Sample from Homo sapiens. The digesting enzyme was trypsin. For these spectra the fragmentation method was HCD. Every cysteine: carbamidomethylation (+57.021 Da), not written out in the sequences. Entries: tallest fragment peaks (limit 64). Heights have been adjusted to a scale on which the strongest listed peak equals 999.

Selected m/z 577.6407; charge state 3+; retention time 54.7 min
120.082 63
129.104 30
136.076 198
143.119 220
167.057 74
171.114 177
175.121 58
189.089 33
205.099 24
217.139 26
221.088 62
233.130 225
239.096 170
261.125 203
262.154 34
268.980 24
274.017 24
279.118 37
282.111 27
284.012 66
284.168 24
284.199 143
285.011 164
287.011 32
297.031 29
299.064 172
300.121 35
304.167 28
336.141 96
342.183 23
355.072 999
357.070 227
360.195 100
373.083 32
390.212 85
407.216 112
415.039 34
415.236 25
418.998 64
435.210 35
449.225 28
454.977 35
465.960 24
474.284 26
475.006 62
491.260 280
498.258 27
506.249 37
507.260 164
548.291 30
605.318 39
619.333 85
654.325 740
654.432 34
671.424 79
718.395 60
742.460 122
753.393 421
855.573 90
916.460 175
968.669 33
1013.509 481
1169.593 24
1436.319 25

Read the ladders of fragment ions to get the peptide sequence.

Neutral precursor mass: 1729.900 Da, from m/z 577.6407 at charge 3+.

y series, read from the C-terminus, beginning at water plus a proton (19.018):
y1 175.121: +156.103 = R
y2 262.154: +87.033 = S
y3 390.212: +128.058 = Q
y4 491.260: +101.048 = T
y5 654.325: +163.065 = Y
y6 753.393: +99.068 = V
y7 916.460: +163.067 = Y
y8 1013.509: +97.049 = P
y? 1169.593: +156.084 = a mass that would fit R, or G + V
Taking the last y ion from MH+ leaves 561.31 = an unresolved gap

b series, read from the N-terminus, starting from a proton (1.007):
b2 171.114: +170.107 = a mass that would fit A + V, or G + L/I
b3 284.199: +113.085 = L/I
b4 415.236: +131.037 = M
b6 619.333: +204.097 = a mass that would fit F + G
b7 718.395: +99.062 = V

Across the two ladders, b 415.236 to the complement of y 1169.593: 147.09 = F
Across the two ladders, b 619.333 to the complement of y 1169.593: 57.01 = G

From these steps alone: [170.107 Da]LMFGVPYVYTQSR. Read L as L or I.

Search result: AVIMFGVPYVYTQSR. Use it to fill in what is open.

170.107 = AV (calculated 170.106)
Calculated mass 1729.886 Da; observed 1729.900 Da.

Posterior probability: 99%
Peak labels:
120.082 → imm F
136.076 → imm Y
143.119 → a2
171.114 → b2
175.121 → y1
205.099 → FG internal
233.130 → PY-CO internal
261.125 → PY internal
262.154 → y2
279.118 → MF internal
284.199 → b3
304.167 → FGV internal
336.141 → MFG internal
360.195 → VPY internal
390.212 → y3
415.236 → b4
435.210 → MFGV internal
449.225 → IMFG internal
491.260 → y4
498.258 → y8-H2O^2
507.260 → y8^2
619.333 → b6
654.325 → y5
718.395 → b7
753.393 → y6
916.460 → y7
1013.509 → y8
1169.593 → y10